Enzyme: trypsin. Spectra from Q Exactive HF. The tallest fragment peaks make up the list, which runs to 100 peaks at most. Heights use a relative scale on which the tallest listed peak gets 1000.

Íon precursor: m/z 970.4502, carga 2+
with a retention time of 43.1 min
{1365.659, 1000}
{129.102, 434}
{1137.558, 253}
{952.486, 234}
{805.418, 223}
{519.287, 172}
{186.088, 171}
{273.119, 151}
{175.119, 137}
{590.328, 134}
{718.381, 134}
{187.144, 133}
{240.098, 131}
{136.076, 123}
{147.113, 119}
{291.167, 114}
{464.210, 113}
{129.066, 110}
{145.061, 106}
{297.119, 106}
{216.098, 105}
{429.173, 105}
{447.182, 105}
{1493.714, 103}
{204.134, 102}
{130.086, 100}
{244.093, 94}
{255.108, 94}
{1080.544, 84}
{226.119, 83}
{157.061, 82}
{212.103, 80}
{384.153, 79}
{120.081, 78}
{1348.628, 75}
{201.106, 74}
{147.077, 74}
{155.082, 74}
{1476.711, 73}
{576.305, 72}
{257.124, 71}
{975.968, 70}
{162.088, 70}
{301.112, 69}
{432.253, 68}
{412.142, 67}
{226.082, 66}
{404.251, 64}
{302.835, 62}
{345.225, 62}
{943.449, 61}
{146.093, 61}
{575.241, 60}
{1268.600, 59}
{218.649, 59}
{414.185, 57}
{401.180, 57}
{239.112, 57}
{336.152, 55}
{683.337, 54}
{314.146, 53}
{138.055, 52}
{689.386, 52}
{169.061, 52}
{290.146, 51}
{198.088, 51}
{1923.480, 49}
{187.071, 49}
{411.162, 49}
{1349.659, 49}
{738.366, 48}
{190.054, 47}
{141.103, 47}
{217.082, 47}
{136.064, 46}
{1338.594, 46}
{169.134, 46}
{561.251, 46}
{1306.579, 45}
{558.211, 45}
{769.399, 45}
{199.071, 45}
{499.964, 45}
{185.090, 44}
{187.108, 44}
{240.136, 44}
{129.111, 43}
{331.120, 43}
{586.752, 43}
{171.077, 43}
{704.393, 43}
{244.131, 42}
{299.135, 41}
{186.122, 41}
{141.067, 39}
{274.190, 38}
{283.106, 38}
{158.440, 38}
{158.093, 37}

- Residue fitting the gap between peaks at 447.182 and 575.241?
  It works out to 128.059, which fits glutamine (Q) (residue mass 128.059).

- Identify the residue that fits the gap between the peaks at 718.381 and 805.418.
  Here the gap is 87.037, a match for serine (S) with its residue mass of 87.032.

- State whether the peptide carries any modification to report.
  Nope.

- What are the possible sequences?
  SSSGQQPMGQFSQASSGLR
Assignment confidence: 0.99

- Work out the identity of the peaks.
  120.081 = imm(F) | 145.061 = int(SG) | 147.077 = a2 | 157.061 = b2-H2O | 158.093 = y1-NH3 | 175.119 = y1 | 186.088 = int(GQ) | 198.088 = int(SQ-H2O) | 216.098 = int(SQ) | 226.119 = int(QP) | 244.093 = b3-H2O | 255.108 = int(SGQ-H2O) | 257.124 = int(QQ) | 273.119 = int(SGQ) | 301.112 = b4-H2O | 314.146 = int(GQQ) | 345.225 = y3 | 401.180 = int(SGQQ) | 429.173 = b5-H2O | 432.253 = y4 | 447.182 = b5 | 519.287 = y5 | 558.211 = b6-NH3 | 561.251 = int(PMGQF) | 575.241 = b6 | 590.328 = y6 | 683.337 = y13²⁺ | 718.381 = y7 | 738.366 = y14-H2O²⁺ | 805.418 = y8 | 952.486 = y9 | 1080.544 = y10 | 1137.558 = y11 | 1268.600 = y12 | 1348.628 = y13-NH3 | 1365.659 = y13 | 1493.714 = y14

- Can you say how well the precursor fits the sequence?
  Calculated m/z 970.4500 implies an error of +0.2 ppm.

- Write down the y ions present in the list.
  y1, y3, y4, y5, y6, y7, y8, y9, y10, y11, y12, y13 and y14.

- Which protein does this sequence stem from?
  RNA-binding protein vts1 (vts1, Q4WJS2, Aspergillus fumigatus), residues 289 to 307 (shared; other genes: 3).